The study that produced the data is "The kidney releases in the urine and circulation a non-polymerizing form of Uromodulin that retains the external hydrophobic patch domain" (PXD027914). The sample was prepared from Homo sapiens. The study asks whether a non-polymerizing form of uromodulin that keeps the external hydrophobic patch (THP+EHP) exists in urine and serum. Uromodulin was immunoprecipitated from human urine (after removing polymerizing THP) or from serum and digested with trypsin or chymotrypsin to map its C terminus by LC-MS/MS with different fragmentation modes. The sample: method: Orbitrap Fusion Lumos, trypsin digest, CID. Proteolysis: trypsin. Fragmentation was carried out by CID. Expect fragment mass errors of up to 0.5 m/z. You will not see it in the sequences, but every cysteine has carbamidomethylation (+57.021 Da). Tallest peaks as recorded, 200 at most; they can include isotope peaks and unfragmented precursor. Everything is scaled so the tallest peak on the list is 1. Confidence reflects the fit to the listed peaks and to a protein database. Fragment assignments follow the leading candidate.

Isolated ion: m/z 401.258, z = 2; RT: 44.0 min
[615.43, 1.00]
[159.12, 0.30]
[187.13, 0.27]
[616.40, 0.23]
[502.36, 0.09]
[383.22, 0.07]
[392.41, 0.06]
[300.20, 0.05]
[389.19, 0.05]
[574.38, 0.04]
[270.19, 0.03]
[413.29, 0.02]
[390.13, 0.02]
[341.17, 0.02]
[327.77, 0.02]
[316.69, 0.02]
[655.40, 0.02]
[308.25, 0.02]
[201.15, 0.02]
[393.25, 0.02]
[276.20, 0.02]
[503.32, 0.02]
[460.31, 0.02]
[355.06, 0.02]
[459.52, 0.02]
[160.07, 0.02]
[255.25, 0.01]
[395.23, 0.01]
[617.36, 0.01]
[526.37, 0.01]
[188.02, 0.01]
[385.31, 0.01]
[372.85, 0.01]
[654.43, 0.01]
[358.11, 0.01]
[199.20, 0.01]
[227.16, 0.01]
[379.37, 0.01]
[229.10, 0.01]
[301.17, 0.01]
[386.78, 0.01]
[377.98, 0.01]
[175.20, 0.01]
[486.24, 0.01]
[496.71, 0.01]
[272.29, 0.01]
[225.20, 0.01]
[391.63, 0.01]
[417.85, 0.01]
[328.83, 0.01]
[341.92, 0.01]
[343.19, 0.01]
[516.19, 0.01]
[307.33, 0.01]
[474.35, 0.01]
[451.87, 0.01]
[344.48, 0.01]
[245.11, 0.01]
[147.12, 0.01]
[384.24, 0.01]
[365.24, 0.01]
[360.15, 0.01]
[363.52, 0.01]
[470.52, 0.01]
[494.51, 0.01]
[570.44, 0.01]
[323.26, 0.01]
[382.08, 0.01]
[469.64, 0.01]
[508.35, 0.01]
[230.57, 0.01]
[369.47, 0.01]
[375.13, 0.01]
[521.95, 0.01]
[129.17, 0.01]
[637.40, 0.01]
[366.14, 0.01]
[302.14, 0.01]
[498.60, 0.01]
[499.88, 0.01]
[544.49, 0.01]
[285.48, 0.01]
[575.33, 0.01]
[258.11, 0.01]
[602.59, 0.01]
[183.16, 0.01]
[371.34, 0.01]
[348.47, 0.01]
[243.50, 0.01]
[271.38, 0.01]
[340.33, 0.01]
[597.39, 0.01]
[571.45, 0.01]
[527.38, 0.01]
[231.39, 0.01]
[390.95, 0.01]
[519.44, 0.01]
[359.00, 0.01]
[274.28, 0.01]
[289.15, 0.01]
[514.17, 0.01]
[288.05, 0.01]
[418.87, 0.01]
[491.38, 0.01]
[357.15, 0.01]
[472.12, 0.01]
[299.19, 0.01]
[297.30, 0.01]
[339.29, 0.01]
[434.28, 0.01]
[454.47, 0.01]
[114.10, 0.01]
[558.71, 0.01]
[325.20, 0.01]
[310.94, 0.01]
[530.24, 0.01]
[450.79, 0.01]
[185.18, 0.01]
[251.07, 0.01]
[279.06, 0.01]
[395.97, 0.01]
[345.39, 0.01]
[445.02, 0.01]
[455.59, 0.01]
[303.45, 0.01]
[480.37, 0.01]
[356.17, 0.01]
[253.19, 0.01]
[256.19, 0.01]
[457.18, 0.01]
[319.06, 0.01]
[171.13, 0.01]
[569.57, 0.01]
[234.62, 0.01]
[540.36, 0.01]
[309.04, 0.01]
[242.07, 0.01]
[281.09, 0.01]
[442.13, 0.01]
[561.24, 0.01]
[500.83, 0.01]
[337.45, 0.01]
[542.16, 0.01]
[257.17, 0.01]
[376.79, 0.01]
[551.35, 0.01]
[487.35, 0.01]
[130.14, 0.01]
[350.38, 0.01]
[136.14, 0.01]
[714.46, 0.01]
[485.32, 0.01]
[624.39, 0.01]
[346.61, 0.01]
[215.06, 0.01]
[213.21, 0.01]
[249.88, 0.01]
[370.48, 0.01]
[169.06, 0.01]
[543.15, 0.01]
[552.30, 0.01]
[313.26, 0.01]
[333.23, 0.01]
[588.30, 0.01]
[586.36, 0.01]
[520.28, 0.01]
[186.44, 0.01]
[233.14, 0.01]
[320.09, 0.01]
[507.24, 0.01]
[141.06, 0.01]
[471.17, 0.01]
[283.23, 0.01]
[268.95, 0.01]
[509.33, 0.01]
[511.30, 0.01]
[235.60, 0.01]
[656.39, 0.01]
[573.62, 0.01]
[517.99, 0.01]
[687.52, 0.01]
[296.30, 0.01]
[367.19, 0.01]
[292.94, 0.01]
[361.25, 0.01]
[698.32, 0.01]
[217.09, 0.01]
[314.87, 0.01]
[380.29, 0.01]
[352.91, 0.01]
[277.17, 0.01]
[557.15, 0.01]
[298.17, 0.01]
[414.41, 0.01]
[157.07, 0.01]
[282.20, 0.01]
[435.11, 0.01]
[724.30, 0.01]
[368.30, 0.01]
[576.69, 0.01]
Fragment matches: 159.12: a2, 187.13: b2, 300.20: b3, 389.19: y3, 392.41: prec-H2O++, 413.29: b4, 414.41: b4 M+1, 502.36: y4, 503.32: y4 M+1, 615.43: y5, 616.40: y5 M+1
Ranked matches:
* SVLLLEK - 0.99
Molecular formula: C37H68N8O11
Calculated monoisotopic mass: 800.5008 Da
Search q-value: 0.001
Organism: Homo sapiens
Measured neutral mass: 800.501 Da
Specificity: one end was not made by the enzyme
Order not fixed by the main ion series: S1-V2, L5-K7